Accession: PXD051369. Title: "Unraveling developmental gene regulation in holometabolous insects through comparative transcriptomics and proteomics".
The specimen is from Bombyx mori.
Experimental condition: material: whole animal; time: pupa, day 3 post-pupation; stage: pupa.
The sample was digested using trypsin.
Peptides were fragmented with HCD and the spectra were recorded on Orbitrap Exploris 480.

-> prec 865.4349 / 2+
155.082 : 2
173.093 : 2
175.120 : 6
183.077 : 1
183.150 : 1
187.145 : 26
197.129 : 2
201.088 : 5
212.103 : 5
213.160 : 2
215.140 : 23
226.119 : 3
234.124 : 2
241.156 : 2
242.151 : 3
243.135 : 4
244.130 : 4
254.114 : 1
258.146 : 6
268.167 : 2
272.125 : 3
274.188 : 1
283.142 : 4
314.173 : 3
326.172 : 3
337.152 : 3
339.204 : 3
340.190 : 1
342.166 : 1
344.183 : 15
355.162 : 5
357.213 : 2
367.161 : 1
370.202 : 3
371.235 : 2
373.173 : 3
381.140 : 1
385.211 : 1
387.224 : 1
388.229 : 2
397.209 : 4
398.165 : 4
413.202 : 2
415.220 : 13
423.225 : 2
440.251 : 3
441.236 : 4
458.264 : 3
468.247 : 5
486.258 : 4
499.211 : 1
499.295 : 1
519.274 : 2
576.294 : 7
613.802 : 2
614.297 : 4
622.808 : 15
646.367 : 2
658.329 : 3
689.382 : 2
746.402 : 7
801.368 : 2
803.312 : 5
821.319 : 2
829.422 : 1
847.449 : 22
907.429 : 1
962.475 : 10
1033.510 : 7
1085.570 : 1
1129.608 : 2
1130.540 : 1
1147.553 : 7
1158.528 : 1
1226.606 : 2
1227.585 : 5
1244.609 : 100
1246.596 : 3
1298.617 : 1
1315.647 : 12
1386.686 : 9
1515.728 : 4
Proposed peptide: TLEAAPNADTGLGMNVR (confident, 99%)
Monoisotopic mass: 1728.8465 Da; Mass error: +5.1 ppm; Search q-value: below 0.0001; Order not shown by the fragments: T1-L2
Annotated peaks: 175.120 y1 +R | 274.188 y2 +V | 388.229 y3 +N | 519.274 y4 +M | 576.294 y5 +G | 689.382 y6 +L | 746.402 y7 +G | 847.449 y8 +T | 962.475 y9 +D | 1033.510 y10 +A | 1147.553 y11 +N | 1244.609 y12 +P | 622.808 y12++ | 1315.647 y13 +A | 658.329 y13++ | 1386.686 y14 +A | 1515.728 y15 +E | 215.140 b2 +TL | 344.183 b3 +E | 415.220 b4 +A | 486.258 b5 +A | 1130.540 y11-NH3 | 1226.606 y12-H2O | 1227.585 y12-NH3 | 613.802 y12-H2O++ | 614.297 y12-NH3++ | 1298.617 y13-NH3 | 197.129 b2-H2O | 326.172 b3-H2O | 397.209 b4-H2O | 468.247 b5-H2O | 187.145 a2 | 387.224 a4 | 458.264 a5 | 173.093 internal EA-CO | 183.077 internal EA-H2O | 201.088 internal EA | 212.103 internal PN | 243.135 internal LE | 254.114 internal EAA-H2O | 272.125 internal EAA | 283.142 internal APN | 314.173 internal LEA | 385.211 internal LEAA | 398.165 internal PNAD